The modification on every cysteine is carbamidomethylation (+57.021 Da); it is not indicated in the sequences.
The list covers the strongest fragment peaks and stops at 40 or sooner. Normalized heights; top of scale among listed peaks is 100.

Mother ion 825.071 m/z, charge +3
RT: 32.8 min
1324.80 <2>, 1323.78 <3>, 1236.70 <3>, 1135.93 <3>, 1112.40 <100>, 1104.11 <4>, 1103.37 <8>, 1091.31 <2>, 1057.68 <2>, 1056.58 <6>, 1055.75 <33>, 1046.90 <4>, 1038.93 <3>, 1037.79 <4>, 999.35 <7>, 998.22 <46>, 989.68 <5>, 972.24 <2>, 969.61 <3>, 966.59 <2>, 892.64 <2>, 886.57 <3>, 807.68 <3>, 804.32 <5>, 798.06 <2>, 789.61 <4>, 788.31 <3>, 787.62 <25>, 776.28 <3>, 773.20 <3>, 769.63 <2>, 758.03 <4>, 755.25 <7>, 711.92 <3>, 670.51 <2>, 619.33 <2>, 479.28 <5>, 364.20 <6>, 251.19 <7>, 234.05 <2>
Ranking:
1. IHIDPCVMALSTENHSFLNFK	99%
PTMs: only the fixed ones; Calculated mass: 2472.1930 Da; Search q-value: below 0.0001; Stretches of unproven order: P5-M8, A9-L10, T12-N14, S16-K21
Peak assignments:
251.19 → b2+
364.20 → b3+
479.28 → b4+
755.25 → y6+
787.62 → y20+++
892.64 → y7+
966.59 → b8+
998.22 → y17++
1055.75 → y18++
1112.40 → y19++
1236.70 → y10+
1323.78 → y11+
1324.80 → y11+ isotope

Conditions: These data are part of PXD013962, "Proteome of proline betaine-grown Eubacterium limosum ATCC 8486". Biological source: Eubacterium limosum. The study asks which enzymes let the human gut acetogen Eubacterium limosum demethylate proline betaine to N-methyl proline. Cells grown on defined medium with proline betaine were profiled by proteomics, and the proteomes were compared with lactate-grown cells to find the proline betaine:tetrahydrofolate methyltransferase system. Digestion enzyme: trypsin. Which instrument? Orbitrap Fusion. Expect fragment mass errors of up to 0.5 m/z.